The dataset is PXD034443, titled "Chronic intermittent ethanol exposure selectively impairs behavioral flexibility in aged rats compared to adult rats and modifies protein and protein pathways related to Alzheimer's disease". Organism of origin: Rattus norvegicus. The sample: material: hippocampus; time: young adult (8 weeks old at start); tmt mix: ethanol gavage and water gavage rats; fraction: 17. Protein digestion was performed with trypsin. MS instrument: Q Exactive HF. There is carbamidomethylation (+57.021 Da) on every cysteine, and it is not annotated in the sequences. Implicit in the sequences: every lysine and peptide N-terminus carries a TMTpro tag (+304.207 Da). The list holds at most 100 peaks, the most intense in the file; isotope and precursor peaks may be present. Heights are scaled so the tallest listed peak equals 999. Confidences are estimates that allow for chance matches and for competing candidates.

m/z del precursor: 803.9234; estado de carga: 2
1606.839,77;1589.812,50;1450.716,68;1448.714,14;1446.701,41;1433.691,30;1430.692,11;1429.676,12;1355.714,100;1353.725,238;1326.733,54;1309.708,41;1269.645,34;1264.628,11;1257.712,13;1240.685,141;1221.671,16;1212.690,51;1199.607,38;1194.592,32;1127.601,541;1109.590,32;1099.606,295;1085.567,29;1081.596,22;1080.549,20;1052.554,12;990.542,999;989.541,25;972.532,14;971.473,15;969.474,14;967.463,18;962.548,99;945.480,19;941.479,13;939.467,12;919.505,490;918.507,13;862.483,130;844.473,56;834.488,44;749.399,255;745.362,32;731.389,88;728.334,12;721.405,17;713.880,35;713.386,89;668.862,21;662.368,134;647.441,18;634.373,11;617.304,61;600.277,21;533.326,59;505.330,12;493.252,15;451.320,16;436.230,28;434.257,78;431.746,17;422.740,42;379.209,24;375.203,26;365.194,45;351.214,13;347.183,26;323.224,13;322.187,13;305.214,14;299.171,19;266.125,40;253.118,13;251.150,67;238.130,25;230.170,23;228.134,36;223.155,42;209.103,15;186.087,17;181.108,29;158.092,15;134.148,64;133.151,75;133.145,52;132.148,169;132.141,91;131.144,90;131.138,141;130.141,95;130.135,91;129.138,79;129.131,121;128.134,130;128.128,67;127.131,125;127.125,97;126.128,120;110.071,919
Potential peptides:
#1 EVESIGAHLNAY, probability 99%
Modified residues: only the fixed ones
Elemental formula: C65[13C]7H112N16[15N]2O23
Theoretical neutral mass: 1605.8323 Da
Error: -0.0 ppm
Cleavages seen: 11 of 11
From protein: Cytochrome b-c1 complex subunit 1, mitochondrial (Uqcrc1, Q68FY0)
Position in protein: 112-123
Protein's organism: Rattus norvegicus
Neutral mass: 1605.832 Da
Cleavage: one end was not made by the enzyme
Identified fragments:
* 110.071 = imm H
* 126.128 = reporter
* 127.125 = reporter
* 127.131 = reporter
* 128.128 = reporter
* 128.134 = reporter
* 129.131 = reporter
* 129.138 = reporter
* 130.135 = reporter
* 130.141 = reporter
* 131.138 = reporter
* 131.144 = reporter
* 132.141 = reporter
* 132.148 = reporter
* 133.145 = reporter
* 133.151 = reporter
* 134.148 = reporter
* 158.092 = int NA-CO
* 181.108 = int AH-CO
* 186.087 = int NA
* 209.103 = int AH
* 223.155 = int HL-CO
* 228.134 = int LN
* 251.150 = int HL
* 253.118 = y2
* 266.125 = int GAH
* 299.171 = int LNA
* 305.214 = whole tag
* 322.187 = int AHL
* 365.194 = int HLN
* 379.209 = int IGAH
* 434.257 = b1
* 436.230 = int AHLN
* 505.330 = a2
* 533.326 = b2
* 600.277 = y5-NH3
* 617.304 = y5
* 634.373 = a3
* 662.368 = b3
* 668.862 = b10-H2O²⁺
* 713.386 = b11²⁺
* 721.405 = a4
* 728.334 = y7-NH3
* 731.389 = b4-H2O
* 745.362 = y7
* 749.399 = b4
* 834.488 = a5
* 844.473 = b5-H2O
* 862.483 = b5
* 919.505 = b6
* 945.480 = y9
* 962.548 = a7
* 972.532 = b7-H2O
* 990.542 = b7
* 1099.606 = a8
* 1109.590 = b8-H2O
* 1127.601 = b8
* 1212.690 = a9
* 1240.685 = b9
* 1606.839 = prec